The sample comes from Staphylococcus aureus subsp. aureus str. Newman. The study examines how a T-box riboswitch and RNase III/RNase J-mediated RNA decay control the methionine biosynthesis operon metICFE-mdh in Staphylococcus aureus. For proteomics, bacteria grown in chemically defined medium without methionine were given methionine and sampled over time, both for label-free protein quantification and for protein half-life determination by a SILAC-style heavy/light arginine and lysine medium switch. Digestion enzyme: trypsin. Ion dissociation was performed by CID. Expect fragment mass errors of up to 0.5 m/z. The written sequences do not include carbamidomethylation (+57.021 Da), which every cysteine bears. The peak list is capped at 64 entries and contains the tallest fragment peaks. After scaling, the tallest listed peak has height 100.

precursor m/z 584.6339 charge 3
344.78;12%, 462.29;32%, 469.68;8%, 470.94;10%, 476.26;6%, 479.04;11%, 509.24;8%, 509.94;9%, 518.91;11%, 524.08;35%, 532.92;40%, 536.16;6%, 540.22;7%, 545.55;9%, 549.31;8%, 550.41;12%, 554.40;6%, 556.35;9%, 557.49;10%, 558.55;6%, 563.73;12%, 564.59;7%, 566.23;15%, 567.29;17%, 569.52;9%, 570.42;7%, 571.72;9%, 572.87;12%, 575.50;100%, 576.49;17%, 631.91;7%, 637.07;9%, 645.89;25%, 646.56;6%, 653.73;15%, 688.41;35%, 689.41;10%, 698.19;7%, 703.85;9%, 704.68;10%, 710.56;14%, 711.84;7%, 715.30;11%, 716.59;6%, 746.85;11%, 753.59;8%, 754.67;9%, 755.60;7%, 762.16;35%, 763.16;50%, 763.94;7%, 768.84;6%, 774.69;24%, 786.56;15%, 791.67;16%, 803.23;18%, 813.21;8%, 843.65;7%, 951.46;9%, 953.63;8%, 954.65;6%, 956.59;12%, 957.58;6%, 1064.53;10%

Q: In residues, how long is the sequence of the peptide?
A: 15 residues.

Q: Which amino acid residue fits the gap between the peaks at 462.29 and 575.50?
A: That is a gap of 113.21, so it matches leucine or isoleucine (L/I) (residue mass 113.08).

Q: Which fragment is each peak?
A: y5 at 575.50 | b9^2 at 532.92 | b9-H2O^2 at 524.08 | y6 at 688.41 | y4 at 462.29 | b11^2 at 645.89 | b13^2 at 774.69 | b14^2 at 803.23 | y5+i at 576.49 | b12^2 at 710.56 | y6^2 at 344.78 | y6+i at 689.41 | b9 at 1064.53 | b8 at 951.46 | y9^2 at 509.24 | b8^2 at 476.26

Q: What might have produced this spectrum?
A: YHYGLTDTLLLEKGE, probability 99%

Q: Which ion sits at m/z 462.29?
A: Assignment for m/z 462.29: y4, i.e. the last 4 residues (EKGE), charge 1+.